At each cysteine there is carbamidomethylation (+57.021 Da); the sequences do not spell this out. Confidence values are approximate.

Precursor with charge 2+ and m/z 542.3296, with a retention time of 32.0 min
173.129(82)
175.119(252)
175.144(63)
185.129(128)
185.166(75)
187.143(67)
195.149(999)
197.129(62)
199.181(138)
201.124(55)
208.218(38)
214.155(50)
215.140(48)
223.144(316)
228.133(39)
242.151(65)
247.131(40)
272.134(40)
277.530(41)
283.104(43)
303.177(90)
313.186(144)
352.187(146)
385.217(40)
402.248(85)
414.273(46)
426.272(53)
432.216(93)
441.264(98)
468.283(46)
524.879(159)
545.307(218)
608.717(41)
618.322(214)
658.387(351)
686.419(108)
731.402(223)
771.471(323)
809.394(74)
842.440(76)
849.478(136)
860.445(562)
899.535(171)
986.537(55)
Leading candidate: ALQLLLEQR (very strong, 99%)
Formula: C48H86N14O14
Precursor mass error: -0.1 ppm
Intensity explained: 31%
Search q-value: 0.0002
Measured neutral mass: 1082.645 Da
Residues whose order the peaks leave open: A1-L2
Ions assigned:
y1 175.119
y2 303.177
y3 432.216
y4 545.307
y5 658.387
y6 771.471
y7 899.535
b2 185.129
b3 313.186
b4 426.272
y7-H2O++ 441.264

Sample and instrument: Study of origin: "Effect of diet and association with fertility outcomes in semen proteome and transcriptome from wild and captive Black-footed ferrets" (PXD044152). The sample was obtained from Mustela nigripes. Sample details: material: semen (pooled by diet group); method: C18 nanoLC 60 min, Orbitrap Exploris 480, data-dependent acquisition. The enzyme used for digestion was trypsin.